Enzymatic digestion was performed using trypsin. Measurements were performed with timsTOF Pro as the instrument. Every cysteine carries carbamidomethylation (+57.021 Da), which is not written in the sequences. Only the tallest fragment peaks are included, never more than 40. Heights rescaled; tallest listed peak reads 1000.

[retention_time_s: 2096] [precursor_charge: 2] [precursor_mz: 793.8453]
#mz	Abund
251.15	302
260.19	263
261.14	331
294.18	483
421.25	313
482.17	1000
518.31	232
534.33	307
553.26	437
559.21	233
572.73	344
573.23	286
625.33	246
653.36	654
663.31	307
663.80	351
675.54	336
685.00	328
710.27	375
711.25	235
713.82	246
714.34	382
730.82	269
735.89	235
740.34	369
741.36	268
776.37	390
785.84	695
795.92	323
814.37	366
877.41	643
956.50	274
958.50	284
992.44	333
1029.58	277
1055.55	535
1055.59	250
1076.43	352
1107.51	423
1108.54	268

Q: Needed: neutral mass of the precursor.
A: Using (m/z − 1.00728) × 2, the mass is 1585.676 Da.

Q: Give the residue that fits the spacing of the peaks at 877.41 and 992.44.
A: The residue matching the gap of 115.03 is aspartate (D), residue mass 115.03.

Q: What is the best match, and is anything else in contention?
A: CTGYIDHDISMFK - 0.99

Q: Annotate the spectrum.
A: 482.17 [b4]; 877.41 [y7]; 294.18 [y2]; 553.26 [y9^2]; 710.27 [b6]; 572.73 [b10-H2O^2]; 992.44 [y8]; 663.31 [y11^2]; 625.33 [y5]; 713.82 [y12^2]

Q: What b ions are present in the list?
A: b4 and b6.

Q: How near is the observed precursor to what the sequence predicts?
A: Error in ppm: -9.1 (calculated m/z 793.8525).